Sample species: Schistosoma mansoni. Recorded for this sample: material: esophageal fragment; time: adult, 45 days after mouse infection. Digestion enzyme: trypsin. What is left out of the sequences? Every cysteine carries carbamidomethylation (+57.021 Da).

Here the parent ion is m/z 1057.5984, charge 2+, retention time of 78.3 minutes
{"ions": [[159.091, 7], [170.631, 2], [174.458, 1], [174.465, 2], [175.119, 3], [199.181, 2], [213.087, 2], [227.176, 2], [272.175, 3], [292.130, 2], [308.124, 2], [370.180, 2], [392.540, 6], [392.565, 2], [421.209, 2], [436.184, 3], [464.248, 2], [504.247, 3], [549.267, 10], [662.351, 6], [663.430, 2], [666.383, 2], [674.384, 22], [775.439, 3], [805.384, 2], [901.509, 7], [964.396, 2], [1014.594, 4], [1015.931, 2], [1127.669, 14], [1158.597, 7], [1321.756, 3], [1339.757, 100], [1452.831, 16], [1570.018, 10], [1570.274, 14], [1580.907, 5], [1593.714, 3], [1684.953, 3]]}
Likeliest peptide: LISGYQLPDLLNLPTTSLR, firm, 99%
Calculated monoisotopic mass: 2113.1783 Da
Intensity explained: 71%
Bonds covered: 9 of 18
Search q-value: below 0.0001
Source protein: Pre-mRNA processing protein prp39-related (A0A3Q0KT32)
Residues: 866-884
Species: Schistosoma mansoni
Neutral mass: 2113.182 Da
Order taken from the database: S3-Y5, P8-D9, N12-L13, P14-L18
Assignments:
y1	175.119
a2	199.181
internal-PD	213.087
b2	227.176
internal-YQ	292.130
internal-SGY	308.124
internal-ISGY	421.209
internal-SGYQ	436.184
b6	662.351
internal-PDLLNL	666.383
y6	674.384
b7	775.439
y8	901.509
y9	1014.594
y10	1127.669
y12-H2O	1321.756
y12	1339.757
y13	1452.831
y14	1580.907